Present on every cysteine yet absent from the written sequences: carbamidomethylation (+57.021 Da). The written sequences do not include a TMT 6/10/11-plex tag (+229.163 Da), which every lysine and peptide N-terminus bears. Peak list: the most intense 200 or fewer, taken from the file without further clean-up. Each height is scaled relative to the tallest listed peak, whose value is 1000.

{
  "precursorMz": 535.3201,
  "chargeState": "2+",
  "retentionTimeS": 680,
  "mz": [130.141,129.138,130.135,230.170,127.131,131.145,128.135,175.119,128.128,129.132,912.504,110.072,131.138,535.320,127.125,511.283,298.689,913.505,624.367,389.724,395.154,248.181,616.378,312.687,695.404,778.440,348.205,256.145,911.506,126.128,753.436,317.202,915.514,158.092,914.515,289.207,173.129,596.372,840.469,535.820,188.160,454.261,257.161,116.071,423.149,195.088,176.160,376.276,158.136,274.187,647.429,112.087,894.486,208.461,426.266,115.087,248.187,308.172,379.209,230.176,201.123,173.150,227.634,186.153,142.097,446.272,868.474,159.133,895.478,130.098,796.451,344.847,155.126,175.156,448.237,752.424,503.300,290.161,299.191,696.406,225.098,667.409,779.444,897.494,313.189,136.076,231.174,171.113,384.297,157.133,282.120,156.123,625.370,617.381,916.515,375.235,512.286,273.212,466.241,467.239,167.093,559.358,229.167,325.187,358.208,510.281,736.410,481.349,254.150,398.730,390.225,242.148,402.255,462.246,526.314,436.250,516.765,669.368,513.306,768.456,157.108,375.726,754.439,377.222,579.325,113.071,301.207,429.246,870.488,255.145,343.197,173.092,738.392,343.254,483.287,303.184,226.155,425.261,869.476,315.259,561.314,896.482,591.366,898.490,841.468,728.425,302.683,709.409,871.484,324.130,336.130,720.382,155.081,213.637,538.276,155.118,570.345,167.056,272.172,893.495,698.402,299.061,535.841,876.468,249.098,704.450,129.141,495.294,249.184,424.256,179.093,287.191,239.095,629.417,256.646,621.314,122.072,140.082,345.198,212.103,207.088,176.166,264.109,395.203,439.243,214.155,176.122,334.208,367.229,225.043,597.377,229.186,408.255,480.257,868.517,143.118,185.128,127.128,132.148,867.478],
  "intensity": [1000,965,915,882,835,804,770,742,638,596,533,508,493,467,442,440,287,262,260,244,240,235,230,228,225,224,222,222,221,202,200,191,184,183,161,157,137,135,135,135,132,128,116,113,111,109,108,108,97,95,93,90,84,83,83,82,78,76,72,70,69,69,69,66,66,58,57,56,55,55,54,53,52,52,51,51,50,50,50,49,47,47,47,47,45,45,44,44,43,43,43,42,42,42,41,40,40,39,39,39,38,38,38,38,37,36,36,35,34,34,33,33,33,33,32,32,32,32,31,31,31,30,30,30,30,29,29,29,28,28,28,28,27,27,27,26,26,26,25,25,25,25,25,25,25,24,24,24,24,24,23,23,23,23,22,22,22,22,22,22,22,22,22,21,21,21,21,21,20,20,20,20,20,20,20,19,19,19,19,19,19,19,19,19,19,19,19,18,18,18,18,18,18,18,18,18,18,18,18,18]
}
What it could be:
  SHGLATVR: confident
Modifications: only the fixed ones
Formula: C43[13C]4H81N14[15N]O13
Share of listed intensity explained: 70%
Protein: Hexokinase HKDC1 (HKDC1, Q2TB90)
Location: 503-510
Protein's organism: Homo sapiens
What each peak is: 110.072 (imm H) | 112.087 (imm R-NH3) | 126.128 (tag reporter) | 127.125 (tag reporter) | 127.128 (tag reporter) | 127.131 (tag reporter) | 128.128 (tag reporter) | 128.135 (tag reporter) | 129.132 (tag reporter) | 129.138 (tag reporter) | 129.141 (tag reporter) | 130.135 (tag reporter) | 130.141 (tag reporter) | 131.138 (tag reporter) | 131.145 (tag reporter) | 132.148 (tag reporter iso1) | 143.118 (internal GL-CO) | 155.081 (internal AT-H2O) | 157.108 (y1-H2O) | 157.133 (internal LA-CO) | 158.092 (y1-NH3) | 167.093 (internal HG-CO) | 171.113 (internal GL) | 173.092 (internal AT) | 173.129 (internal TV-CO) | 175.119 (y1) | 176.122 (y1 iso1) | 185.128 (internal LA) | 195.088 (internal HG) | 201.123 (internal TV) | 230.170 (cleaved tag) | 231.174 (cleaved tag iso1) | 242.148 (internal GLA) | 257.161 (y2-NH3) | 274.187 (y2) | 289.207 (a1) | 308.172 (internal HGL) | 312.687 (b4++) | 313.189 (b4++ iso1) | 317.202 (b1) | 343.197 (internal GLAT) | 348.205 (b5++) | 358.208 (y3-NH3) | 375.235 (y3) | 377.222 (y7++) | 379.209 (internal HGLA) | 389.724 (b6-H2O++) | 390.225 (b6-H2O++ iso1) | 398.730 (b6++) | 426.266 (a2) | 429.246 (y4-NH3) | 436.250 (b2-H2O) | 446.272 (y4) | 454.261 (b2) | 483.287 (a3) | 511.283 (b3) | 512.286 (b3 iso1) | 526.314 (precursor-H2O++) | 535.320 (precursor++) | 535.820 (precursor++ iso1) | 559.358 (y5) | 596.372 (a4) | 597.377 (a4 iso1) | 616.378 (y6) | 617.381 (y6 iso1) | 624.367 (b4) | 625.370 (b4 iso1) | 667.409 (a5) | 695.404 (b5) | 696.406 (b5 iso1) | 736.410 (y7-NH3) | 753.436 (y7) | 754.439 (y7 iso1) | 768.456 (a6) | 778.440 (b6-H2O) | 779.444 (b6-H2O iso1) | 796.451 (b6)

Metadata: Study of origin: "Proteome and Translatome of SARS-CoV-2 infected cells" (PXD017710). Species: Homo sapiens. Proteins were digested with trypsin. Mass spectrometer: Q Exactive HF. Fragmentation method: HCD.